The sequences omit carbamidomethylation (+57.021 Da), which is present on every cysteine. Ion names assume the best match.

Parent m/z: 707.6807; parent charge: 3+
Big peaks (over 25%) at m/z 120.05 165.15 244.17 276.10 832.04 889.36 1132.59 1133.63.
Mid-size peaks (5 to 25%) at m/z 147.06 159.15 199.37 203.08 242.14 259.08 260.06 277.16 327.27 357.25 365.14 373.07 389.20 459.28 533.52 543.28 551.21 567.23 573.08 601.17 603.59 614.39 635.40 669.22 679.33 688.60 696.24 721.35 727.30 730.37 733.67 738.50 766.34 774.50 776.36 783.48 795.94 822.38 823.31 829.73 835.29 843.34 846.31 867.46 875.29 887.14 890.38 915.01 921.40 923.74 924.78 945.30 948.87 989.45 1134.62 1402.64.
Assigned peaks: 147.06 -> y1+ | 244.17 -> y2+ | 357.25 -> y3+ | 738.50 -> y6+ | 1132.59 -> y9+ | 567.23 -> y9++ | 923.74 -> y16++ | 276.10 -> b2+ | 389.20 -> b3+ | 989.45 -> b9+ | 721.35 -> y6-NH3+ | 259.08 -> b2-NH3+ | 459.28 -> b4-NH3+ | 120.05 -> immonium F | 1133.63 -> y9+ isotope
Assignment: FQISNN(+0.98)GQVPCHFSFIPK
Assignment confidence: 0.90
Other candidates: FQISN(+0.98)NGQVPCHFSFIPK, 0.05
Calculated monoisotopic mass: 2120.0149 Da; Precursor error: +2.5 ppm; Matched intensity: 46%; Bonds covered: 7 of 17; Source protein: Inositol polyphosphate 5-phosphatase OCRL (OCRL, Q01968); Residues: 587-604

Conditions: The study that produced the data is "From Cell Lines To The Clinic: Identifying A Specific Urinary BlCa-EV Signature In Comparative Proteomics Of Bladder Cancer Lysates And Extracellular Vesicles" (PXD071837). This sample is of Homo sapiens origin. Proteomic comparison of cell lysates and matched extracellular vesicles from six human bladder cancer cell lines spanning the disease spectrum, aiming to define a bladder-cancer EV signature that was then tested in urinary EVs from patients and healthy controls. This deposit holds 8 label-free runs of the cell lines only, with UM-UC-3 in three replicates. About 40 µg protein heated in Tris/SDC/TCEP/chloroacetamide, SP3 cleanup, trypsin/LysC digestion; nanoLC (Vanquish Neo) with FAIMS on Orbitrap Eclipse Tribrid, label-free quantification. Enzyme used for proteolysis: trypsin. Recorded with HCD fragmentation (instrument: Orbitrap Eclipse). The fragment scans are low resolution (about ±0.5 m/z).